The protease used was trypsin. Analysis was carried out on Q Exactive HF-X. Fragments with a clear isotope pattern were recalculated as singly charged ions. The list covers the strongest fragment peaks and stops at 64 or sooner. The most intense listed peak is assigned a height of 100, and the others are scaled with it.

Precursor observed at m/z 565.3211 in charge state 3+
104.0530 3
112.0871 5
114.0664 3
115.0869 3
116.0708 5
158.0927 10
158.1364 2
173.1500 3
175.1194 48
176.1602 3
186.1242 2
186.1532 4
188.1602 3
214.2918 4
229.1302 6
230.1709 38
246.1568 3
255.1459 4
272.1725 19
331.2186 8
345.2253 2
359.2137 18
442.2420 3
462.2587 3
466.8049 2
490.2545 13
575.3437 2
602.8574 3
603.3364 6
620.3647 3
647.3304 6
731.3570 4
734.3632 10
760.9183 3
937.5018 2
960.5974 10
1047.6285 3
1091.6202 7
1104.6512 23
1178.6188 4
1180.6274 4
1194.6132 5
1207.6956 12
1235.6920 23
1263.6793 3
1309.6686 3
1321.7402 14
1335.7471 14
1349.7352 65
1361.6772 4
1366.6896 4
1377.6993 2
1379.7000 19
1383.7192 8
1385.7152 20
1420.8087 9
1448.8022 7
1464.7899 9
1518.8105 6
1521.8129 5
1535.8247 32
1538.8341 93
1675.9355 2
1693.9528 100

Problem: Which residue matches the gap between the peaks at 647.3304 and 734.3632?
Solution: The gap amounts to 87.0328; the matching residue is serine (S) at residue mass 87.0320.

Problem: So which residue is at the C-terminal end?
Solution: Arginine, written R.

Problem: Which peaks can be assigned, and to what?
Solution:
1693.9528,precursor
1349.7352,b(8)
175.1194,y(1)
230.1709,tag ion
1104.6512,b(6)
1235.6920,b(7)
359.2137,b(1)
1321.7402,a(8)
1335.7471,y(10)
490.2545,b(2)
1207.6956,a(7)
158.0927,y(1)-NH3
734.3632,y(7)
960.5974,b(4)
1420.8087,a(9)
331.2186,a(1)
1448.8022,b(9)
1091.6202,y(8)
647.3304,y(6)
229.1302,y(2)-NH3
603.3364,b(3)
112.0871,R-NH3 immonium
104.0530,M immonium
246.1568,y(2)
462.2587,a(2)
602.8574,y(9)++
442.2420,y(4)-NH3
1047.6285,b(5)
575.3437,a(3)
345.2253,y(3)

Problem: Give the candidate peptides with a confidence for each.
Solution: [TMT6plex]-EMIK[TMT6plex]SGMNVAR - secure